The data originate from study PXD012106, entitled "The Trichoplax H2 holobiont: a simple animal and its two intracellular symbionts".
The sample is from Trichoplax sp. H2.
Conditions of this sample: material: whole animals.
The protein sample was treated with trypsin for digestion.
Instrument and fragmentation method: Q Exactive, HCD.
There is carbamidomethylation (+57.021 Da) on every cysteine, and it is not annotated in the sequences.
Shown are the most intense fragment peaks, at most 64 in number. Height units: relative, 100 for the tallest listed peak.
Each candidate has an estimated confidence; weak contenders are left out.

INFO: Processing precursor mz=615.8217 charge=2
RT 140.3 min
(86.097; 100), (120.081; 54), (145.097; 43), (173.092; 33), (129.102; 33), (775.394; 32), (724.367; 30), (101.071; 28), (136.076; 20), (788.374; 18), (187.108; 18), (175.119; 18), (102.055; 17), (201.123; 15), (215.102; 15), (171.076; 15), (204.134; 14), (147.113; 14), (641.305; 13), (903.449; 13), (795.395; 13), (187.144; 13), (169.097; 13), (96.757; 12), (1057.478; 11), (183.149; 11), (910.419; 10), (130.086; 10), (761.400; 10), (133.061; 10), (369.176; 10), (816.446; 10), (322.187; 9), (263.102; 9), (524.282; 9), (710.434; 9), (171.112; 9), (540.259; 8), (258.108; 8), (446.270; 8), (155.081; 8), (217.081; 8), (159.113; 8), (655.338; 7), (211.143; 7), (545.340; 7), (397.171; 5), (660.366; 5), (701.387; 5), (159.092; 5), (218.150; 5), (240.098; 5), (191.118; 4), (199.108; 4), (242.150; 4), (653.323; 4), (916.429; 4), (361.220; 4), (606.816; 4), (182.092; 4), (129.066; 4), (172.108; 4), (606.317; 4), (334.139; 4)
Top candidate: VDIQDDVATVR (near certain)
Chemical formula: C51H87N15O20
Calculated monoisotopic mass: 1229.6252 Da
Error: +3.0 ppm
Intensity explained: 29%
Cleavages seen: 7 of 10
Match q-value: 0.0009
Peak labels: 86.097 Imm-L/I, 101.071 Imm-Q, 175.119 y1, 187.108 a2, 215.102 b2, 446.270 y4, 545.340 y5, 606.816 p-H2O^2, 660.366 y6, 775.394 y7, 903.449 y8
Looks chimeric with: TAFDAAEYSVR/2 at m/z 615.29, with 173.092 b2, 361.220 y3, 524.282 y4, 653.323 y5, 795.395 y7, 910.419 y8